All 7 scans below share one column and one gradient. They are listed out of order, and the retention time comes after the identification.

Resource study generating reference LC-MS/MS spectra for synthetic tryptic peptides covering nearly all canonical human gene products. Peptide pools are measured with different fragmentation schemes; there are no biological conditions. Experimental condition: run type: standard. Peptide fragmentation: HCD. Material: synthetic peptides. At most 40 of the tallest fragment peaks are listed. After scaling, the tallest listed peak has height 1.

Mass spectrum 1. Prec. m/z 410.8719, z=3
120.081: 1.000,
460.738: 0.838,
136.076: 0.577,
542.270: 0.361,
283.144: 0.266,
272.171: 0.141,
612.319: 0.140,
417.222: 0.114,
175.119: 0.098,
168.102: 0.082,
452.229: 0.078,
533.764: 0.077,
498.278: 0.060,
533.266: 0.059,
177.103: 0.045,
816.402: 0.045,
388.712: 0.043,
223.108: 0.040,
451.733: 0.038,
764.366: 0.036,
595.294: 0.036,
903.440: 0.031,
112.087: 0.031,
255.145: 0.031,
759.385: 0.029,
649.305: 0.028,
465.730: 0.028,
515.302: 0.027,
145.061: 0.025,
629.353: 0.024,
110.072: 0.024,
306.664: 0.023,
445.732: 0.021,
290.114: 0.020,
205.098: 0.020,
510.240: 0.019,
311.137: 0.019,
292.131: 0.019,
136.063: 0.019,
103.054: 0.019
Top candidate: FYSGFNSRPR (99%)
Annotated peaks: y1 at 175.119, y2 at 272.171, y4 at 515.302, y5 at 629.353, y6++ at 388.712, y7++ at 417.222, y8++ at 460.738, y9++ at 542.270, b2 at 311.137, y2-NH3 at 255.145, y4-NH3 at 498.278, y5-NH3 at 612.319, y5-NH3++ at 306.664, y6-NH3 at 759.385, y8-NH3 at 903.440, y8-H2O++ at 451.733, y8-NH3++ at 452.229, y9-H2O++ at 533.266, a2 at 283.144, int. SG at 145.061, int. GF-CO at 177.103, int. GF at 205.098, int. SGF at 292.131, imm. R-NH3 at 112.087, imm. F at 120.081, imm. Y at 136.076, y9-H2O++ iso1 at 533.764
RT (min): 23.2

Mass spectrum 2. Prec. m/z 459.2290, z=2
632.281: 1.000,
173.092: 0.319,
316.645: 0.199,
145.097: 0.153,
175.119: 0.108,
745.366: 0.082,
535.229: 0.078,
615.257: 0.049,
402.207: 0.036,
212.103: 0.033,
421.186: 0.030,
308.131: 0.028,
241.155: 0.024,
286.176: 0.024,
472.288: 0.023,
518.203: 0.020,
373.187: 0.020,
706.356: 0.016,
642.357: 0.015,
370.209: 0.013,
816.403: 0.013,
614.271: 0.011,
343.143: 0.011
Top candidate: TAIPNMDR (99%)
Annotated peaks: y1 at 175.119, y3 at 421.186, y4 at 535.229, y5 at 632.281, y5++ at 316.645, y6 at 745.366, y6++ at 373.187, y7 at 816.403, b2 at 173.092, b3 at 286.176, y4-NH3 at 518.203, y5-H2O at 614.271, y5-NH3 at 615.257, y5-NH3++ at 308.131, a2 at 145.097, int. PN at 212.103, int. PNM at 343.143
RT (min): 24.6

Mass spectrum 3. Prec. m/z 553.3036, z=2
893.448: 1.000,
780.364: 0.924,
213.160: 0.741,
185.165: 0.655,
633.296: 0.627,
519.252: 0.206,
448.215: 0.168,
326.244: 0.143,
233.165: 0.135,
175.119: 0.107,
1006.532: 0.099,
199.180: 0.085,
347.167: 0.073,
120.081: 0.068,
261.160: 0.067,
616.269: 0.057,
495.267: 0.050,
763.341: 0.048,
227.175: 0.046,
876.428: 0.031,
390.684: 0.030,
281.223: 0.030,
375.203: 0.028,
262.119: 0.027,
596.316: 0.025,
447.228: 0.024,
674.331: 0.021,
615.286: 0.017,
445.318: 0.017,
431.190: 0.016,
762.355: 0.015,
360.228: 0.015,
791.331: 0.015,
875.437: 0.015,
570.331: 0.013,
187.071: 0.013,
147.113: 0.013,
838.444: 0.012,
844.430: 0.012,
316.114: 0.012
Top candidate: VLLFNATGDR (99%)
Annotated peaks: y1 at 175.119, y3 at 347.167, y4 at 448.215, y5 at 519.252, y6 at 633.296, y7 at 780.364, y7++ at 390.684, y8 at 893.448, y8++ at 447.228, y9 at 1006.532, b2 at 213.160, b3 at 326.244, y4-NH3 at 431.190, y6-H2O at 615.286, y6-NH3 at 616.269, y7-H2O at 762.355, y7-NH3 at 763.341, y8-H2O at 875.437, y8-NH3 at 876.428, b5-NH3 at 570.331, a2 at 185.165, int. LL-CO at 199.180, int. LL at 227.175, int. LF-CO at 233.165, int. LF at 261.160, int. FN at 262.119, int. LFN at 375.203, imm. F at 120.081
RT (min): 38.1

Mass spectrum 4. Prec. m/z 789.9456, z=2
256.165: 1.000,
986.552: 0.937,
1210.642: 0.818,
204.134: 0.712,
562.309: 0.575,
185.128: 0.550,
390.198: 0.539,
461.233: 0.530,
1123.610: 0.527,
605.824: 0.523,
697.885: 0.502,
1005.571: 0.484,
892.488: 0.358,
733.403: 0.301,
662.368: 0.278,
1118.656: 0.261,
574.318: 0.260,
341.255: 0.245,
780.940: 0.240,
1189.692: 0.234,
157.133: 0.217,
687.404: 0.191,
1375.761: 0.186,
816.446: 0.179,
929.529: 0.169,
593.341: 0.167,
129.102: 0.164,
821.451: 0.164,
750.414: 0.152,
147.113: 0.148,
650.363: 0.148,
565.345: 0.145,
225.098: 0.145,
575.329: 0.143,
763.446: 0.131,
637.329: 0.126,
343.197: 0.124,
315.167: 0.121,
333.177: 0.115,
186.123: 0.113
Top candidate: LAAISHGLELLAGEGK (99%)
Annotated peaks: y1 at 147.113, y2 at 204.134, y3 at 333.177, y4 at 390.198, y5 at 461.233, y6 at 574.318, y7 at 687.404, y8 at 816.446, y9 at 929.529, y10 at 986.552, y11 at 1123.610, y11++ at 562.309, y12 at 1210.642, y12++ at 605.824, y13++ at 662.368, y14++ at 697.885, y15++ at 733.403, b2 at 185.128, b3 at 256.165, b6 at 593.341, b7 at 650.363, b8 at 763.446, b9 at 892.488, b10 at 1005.571, b11 at 1118.656, b12 at 1189.692, b14 at 1375.761, y1-H2O at 129.102, y2-H2O at 186.123, y3-H2O at 315.167, b6-H2O at 575.329, a2 at 157.133, a6 at 565.345, p-H2O++ at 780.940, int. SH at 225.098, int. AAIS at 343.197
RT (min): 42.8

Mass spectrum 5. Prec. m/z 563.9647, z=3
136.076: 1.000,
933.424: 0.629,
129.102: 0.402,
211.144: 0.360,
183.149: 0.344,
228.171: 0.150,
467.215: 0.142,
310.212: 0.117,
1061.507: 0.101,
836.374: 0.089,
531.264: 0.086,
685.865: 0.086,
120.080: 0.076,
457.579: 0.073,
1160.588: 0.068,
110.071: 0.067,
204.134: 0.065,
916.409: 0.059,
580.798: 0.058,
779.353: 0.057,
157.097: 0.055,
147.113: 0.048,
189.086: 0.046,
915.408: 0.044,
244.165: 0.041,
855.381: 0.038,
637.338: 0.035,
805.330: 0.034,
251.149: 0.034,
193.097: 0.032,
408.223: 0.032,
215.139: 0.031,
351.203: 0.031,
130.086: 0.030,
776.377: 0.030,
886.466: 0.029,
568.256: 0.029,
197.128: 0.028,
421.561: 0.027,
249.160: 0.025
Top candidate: VGYPIVKPGPNC[Carbamidomethyl]GFGK (99%)
Annotated peaks: y1 at 147.113, y2 at 204.134, y3 at 351.203, y4 at 408.223, y5 at 568.256, y7 at 779.353, y8 at 836.374, y9 at 933.424, y9++ at 467.215, y10++ at 531.264, y11 at 1160.588, y11++ at 580.798, y12++ at 637.338, y13++ at 685.865, y13+++ at 457.579, b2 at 157.097, y1-NH3 at 130.086, a2 at 129.102, int. PI-CO at 183.149, int. PI at 211.144, int. VK at 228.171, int. PIV at 310.212, imm. F at 120.080, imm. Y at 136.076
RT (min): 31.6

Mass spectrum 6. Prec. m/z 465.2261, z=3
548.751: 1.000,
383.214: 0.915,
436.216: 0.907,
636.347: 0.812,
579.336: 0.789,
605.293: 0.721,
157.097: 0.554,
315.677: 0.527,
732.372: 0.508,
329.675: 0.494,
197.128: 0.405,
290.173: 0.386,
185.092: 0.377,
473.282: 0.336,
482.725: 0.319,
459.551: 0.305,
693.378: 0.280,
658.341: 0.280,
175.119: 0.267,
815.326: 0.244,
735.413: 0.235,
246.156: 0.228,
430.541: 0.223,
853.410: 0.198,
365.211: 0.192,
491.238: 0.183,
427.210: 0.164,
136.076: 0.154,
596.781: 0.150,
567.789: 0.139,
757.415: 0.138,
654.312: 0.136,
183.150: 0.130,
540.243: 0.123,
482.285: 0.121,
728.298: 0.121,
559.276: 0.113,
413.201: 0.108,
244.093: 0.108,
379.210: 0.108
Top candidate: SPIDQC[Carbamidomethyl]NPVHAR (99%)
Annotated peaks: y1 at 175.119, y2 at 246.156, y3 at 383.214, y4 at 482.285, y5 at 579.336, y5++ at 290.173, y6 at 693.378, y7 at 853.410, y7++ at 427.210, y8++ at 491.238, y9++ at 548.751, y10++ at 605.293, y11+++ at 436.216, b2 at 185.092, b4 at 413.201, y8-NH3++ at 482.725, y9-NH3++ at 540.243, y10-NH3++ at 596.781, a2 at 157.097, p-NH3+++ at 459.551, int. PV at 197.128, int. DQ at 244.093
RT (min): 20.7

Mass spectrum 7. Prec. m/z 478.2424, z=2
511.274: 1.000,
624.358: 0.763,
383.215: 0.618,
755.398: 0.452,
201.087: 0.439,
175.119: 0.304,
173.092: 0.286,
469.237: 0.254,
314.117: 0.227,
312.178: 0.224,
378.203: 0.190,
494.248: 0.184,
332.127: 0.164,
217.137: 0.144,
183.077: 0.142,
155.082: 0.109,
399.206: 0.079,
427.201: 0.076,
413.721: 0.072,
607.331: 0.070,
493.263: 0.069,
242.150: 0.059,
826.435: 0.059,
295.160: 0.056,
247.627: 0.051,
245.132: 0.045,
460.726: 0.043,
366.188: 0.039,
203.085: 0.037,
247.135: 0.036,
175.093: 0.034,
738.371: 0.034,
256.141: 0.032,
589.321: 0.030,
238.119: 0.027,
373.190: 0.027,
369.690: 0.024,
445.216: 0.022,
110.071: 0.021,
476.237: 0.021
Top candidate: EAMLQAHR (99%)
Annotated peaks: y1 at 175.119, y2 at 312.178, y3 at 383.215, y4 at 511.274, y4++ at 256.141, y5 at 624.358, y6 at 755.398, y6++ at 378.203, y7 at 826.435, y7++ at 413.721, b2 at 201.087, b3 at 332.127, b4 at 445.216, y3-NH3 at 366.188, y4-H2O at 493.263, y4-NH3 at 494.248, y4-NH3++ at 247.627, y5-NH3 at 607.331, y6-NH3 at 738.371, y6-NH3++ at 369.690, b2-H2O at 183.077, b3-H2O at 314.117, b4-H2O at 427.201, a2 at 173.092, p-H2O++ at 469.237, int. AM at 203.085, int. ML-CO at 217.137, int. LQ at 242.150, int. ML at 245.132, int. MLQ at 373.190, imm. H at 110.071
RT (min): 15.9